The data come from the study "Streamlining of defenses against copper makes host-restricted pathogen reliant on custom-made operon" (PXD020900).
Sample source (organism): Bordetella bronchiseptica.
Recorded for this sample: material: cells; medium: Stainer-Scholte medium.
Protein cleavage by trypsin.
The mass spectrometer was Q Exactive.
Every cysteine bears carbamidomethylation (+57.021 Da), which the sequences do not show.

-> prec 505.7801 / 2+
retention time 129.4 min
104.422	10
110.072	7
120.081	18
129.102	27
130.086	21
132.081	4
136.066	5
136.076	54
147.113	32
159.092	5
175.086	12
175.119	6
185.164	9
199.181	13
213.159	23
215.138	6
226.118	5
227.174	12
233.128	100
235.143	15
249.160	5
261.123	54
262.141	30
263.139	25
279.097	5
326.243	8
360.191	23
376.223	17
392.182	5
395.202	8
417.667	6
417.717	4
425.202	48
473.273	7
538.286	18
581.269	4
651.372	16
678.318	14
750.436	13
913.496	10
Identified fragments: 147.113 y1+ | 262.141 y2+ | 425.202 y3+ | 538.286 y4+ | 651.372 y5+ | 750.436 y6+ | 913.496 y7+ | 261.123 b2+ | 360.191 b3+ | 473.273 b4+ | 129.102 y1-H2O+ | 130.086 y1-NH3+ | 233.128 a2+ | 185.164 internal-VL-CO | 199.181 internal-LI-CO | 213.159 internal-VL | 227.174 internal-LI | 235.143 internal-YV-CO | 263.139 internal-YV | 279.097 internal-YD | 326.243 internal-VLI | 376.223 internal-YVL | 392.182 internal-IYD | 136.076 imm Y
Leading candidate: PYVLIYDK
Confidence in the match: 99%
PTMs: none | Chemical formula: C50H75N9O13 | Backbone bonds with an ion: 7 of 7 | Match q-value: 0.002 | Protein's organism: Bordetella bronchiseptica | Precursor neutral mass: 1009.546 Da